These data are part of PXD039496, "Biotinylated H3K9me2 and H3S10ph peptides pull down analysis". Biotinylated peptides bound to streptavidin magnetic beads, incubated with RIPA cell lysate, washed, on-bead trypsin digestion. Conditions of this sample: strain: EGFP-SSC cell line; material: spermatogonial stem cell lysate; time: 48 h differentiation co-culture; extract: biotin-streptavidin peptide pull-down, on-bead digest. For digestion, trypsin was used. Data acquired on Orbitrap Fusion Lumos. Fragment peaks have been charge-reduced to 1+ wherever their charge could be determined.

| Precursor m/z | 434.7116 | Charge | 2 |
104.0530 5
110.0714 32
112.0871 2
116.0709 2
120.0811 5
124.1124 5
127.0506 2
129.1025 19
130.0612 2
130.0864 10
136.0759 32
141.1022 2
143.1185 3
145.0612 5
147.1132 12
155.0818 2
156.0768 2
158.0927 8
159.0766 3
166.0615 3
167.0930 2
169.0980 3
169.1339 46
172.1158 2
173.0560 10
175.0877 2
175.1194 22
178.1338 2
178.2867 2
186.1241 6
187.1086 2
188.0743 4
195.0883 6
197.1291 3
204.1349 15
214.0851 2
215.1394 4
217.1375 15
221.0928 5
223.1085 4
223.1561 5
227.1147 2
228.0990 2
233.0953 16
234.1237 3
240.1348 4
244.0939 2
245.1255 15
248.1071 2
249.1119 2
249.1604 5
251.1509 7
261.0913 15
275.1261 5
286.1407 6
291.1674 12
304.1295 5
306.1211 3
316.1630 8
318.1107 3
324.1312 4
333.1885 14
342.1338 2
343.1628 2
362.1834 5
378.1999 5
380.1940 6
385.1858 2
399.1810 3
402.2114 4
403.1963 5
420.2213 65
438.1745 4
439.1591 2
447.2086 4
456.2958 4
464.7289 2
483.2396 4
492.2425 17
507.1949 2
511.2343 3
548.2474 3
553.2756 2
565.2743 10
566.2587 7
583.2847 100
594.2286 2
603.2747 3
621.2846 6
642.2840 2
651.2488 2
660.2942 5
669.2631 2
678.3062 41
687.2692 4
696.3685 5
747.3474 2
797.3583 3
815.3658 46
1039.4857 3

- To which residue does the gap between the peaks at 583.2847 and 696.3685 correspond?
  Delta = 113.0838; match: leucine or isoleucine (L/I) (residue mass 113.0841).

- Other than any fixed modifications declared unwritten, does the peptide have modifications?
  No, there is none to report.

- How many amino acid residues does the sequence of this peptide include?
  8 residues.

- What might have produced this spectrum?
  DGLYSASR (98%)

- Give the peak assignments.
  112.0871 imm. R-NH3, 136.0759 imm. Y, 145.0612 a2, 158.0927 y1-NH3, 173.0560 b2, 175.1194 y1, 245.1255 y2-NH3, 286.1407 b3, 316.1630 y3-NH3, 333.1885 y3, 402.2114 y4-H2O, 403.1963 y4-NH3, 420.2213 y4, 565.2743 y5-H2O, 566.2587 y5-NH3, 583.2847 y5, 696.3685 y6

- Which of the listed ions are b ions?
  b2 and b3.

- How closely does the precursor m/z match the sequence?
  The computed m/z is 434.7116; the error is therefore 0.0 ppm.